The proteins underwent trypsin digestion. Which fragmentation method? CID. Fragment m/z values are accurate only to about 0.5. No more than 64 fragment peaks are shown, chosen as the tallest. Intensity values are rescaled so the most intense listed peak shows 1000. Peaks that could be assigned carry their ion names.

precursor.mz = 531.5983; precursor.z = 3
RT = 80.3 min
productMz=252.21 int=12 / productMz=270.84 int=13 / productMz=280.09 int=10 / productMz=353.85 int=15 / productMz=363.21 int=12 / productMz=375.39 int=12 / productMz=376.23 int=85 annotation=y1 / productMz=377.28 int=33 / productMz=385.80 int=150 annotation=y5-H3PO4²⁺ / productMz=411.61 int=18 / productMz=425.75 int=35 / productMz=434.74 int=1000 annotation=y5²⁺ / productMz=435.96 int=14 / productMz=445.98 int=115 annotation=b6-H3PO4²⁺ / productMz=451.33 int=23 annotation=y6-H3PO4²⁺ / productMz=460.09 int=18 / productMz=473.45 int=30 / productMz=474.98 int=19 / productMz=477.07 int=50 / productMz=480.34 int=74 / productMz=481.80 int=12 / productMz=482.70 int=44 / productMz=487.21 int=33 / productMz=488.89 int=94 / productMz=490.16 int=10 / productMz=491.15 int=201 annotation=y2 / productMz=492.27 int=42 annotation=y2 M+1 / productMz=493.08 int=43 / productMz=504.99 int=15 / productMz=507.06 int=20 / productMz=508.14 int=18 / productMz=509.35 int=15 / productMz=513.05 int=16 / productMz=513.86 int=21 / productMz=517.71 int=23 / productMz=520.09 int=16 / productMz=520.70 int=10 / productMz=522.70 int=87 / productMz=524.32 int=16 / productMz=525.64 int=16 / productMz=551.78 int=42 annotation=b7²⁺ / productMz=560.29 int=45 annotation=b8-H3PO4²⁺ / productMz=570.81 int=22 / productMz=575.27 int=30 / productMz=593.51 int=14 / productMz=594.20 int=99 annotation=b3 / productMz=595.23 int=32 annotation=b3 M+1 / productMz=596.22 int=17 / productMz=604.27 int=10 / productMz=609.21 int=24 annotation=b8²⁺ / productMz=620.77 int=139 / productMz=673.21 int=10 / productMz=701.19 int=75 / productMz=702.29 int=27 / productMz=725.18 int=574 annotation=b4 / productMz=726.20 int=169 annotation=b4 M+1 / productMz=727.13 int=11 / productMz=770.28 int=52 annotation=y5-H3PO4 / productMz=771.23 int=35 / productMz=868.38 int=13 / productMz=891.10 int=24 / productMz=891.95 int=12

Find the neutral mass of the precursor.
Evaluating 3 × (m/z − 1.00728) gives 1591.773 Da.

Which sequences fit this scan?
[+229.1629]-SYNMPS[+79.9663]LDK[+229.1629]
Match confidence: very strong, 99%
Competing matches: none

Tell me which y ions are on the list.
y1, y2 and y5.

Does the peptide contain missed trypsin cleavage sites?
Zero.

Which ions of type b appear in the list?
b3, b4, b7 and b8.